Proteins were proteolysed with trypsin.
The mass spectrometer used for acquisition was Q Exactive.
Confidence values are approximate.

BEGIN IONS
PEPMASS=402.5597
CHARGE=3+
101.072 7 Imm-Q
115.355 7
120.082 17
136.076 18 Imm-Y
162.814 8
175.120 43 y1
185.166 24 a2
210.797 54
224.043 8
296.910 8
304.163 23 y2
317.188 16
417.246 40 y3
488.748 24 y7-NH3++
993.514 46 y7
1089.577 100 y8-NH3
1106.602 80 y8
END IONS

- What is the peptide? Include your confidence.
  VIREYQIER [0.99]

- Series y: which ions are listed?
  y1, y2, y3, y7 and y8.

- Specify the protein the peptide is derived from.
  Repressor Rok (rok, O34857), residues 22 to 30.

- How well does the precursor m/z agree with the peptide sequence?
  Taking 402.5594 as the calculated m/z, the error equals +0.7 ppm.